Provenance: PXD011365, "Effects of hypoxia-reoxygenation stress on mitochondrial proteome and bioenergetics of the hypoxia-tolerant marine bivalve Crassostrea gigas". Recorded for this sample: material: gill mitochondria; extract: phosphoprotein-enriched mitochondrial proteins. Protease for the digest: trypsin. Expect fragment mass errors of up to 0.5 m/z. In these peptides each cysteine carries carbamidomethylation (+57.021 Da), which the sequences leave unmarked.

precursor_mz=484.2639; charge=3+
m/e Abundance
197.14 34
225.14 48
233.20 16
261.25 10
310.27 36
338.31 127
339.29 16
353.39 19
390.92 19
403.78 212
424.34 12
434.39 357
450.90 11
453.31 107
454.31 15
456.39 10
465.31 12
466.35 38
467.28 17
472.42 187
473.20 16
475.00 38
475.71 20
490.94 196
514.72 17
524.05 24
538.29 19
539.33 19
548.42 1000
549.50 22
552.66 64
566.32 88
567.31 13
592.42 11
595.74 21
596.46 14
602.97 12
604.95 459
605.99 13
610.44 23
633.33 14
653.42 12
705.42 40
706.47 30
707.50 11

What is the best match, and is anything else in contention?
ELLDLSQFTEKK - confident

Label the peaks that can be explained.
548.42 y9 2+ | 604.95 y10 2+ | 434.39 y7 2+ | 403.78 y10 3+ | 490.94 y8 2+ | 338.31 b3-H2O | 453.31 b4-H2O | 566.32 b5-H2O | 225.14 b2-H2O | 454.31 b4-H2O 13C | 567.31 b5-H2O 13C

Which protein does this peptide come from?
PAT complex subunit CCDC47 (A0A8W8MBA8), residues 306 to 317; the same sequence is also encoded elsewhere (other genes: 3).

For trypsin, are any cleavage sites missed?
Yes: after K11 (1 in all).

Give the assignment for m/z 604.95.
That peak, m/z 604.95, is y10 2+: the last 10 residues (LDLSQFTEKK), charge 2+.

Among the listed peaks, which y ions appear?
y7, y8, y9 and y10.